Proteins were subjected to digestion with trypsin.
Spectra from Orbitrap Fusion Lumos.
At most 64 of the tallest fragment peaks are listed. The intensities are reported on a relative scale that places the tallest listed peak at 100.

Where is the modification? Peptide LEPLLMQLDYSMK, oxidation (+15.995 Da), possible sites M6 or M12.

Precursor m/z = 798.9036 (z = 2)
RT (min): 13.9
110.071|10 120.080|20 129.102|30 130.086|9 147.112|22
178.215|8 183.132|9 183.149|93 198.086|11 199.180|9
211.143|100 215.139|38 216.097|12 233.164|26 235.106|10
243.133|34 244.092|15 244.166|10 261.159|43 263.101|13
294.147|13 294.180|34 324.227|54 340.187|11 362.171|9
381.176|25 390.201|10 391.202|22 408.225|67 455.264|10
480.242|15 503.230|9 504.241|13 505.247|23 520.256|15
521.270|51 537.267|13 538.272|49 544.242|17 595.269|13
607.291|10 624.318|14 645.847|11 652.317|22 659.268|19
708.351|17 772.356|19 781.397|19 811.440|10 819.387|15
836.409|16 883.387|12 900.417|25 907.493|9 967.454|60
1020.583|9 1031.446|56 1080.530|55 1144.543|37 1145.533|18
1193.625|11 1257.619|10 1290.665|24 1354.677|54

The modification resides on M12; written in full, LEPLLMQLDYSM(+15.99)K. Take y3 at 381.176, y6 at 772.356 and y7 at 900.417: this evidence fits M12 and not M6.

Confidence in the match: confident
Fragment annotation: 147.11 (y1), 294.15 (y2), 381.18 (y3), 544.24 (y4), 659.27 (y5), 772.36 (y6), 900.42 (y7), 1031.45 (y8), 1144.54 (y9), 1257.62 (y10), 1354.68 (y11), 243.13 (b2), 340.19 (b3), 129.10 (y1-H2O), 130.09 (y1-NH3), 480.24 (y4-CH4SO), 595.27 (y5-CH4SO), 708.35 (y6-CH4SO), 836.41 (y7-CH4SO), 883.39 (y7-NH3), 967.45 (y8-CH4SO), 1080.53 (y9-CH4SO), 1193.63 (y10-CH4SO), 1290.67 (y11-CH4SO), 215.14 (a2), 324.23 (internal PLL), 455.26 (internal PLLM)